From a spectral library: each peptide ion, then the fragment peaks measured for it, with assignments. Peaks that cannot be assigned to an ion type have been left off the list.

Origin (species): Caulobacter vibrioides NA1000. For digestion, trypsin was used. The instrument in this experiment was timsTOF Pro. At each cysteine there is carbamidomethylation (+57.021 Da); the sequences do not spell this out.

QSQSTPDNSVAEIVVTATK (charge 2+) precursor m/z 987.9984
248.159 4.4 y2+
319.197 10.6 y3+
327.129 54.1 b3-NH3+
414.160 17.2 b4-NH3+
420.244 31.3 y4+
513.229 4.4 int(PDNSV)
515.212 16.9 b5-NH3+
519.315 28.1 y5+
584.264 4.4 int(PDNSVA)
618.384 31.9 y6+
713.882 2.3 y14-NH3++
731.463 12.8 y7+
841.337 4.6 b8-NH3+
860.508 8.0 y8+
880.454 5.1 y17++
928.360 5.8 b9-NH3+
931.549 27.9 y9+
1030.618 12.9 y10+
1098.462 5.1 b11-NH3+
1117.641 11.4 y11+
1227.498 4.8 b12-NH3+
1340.591 4.0 b13-NH3+
1439.651 2.0 b14-NH3+
1443.770 100.0 y14+
1544.806 26.1 y15+
1631.833 10.7 y16+
Match probability: 0.99

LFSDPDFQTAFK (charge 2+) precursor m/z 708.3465
233.163 33.8 a2+
348.192 30.0 b3+
445.204 9.3 b4-H2O+
463.219 31.5 b4+
466.269 23.3 y4+
534.758 11.9 y9++
569.265 12.1 y10-H2O++
699.336 47.4 precursor-H2O++
741.391 20.4 y6+
856.417 20.0 y7+
953.469 100.0 y8+
1051.483 8.7 b9+
1068.502 19.2 y9+
1155.543 34.5 y10+
Match probability: 0.99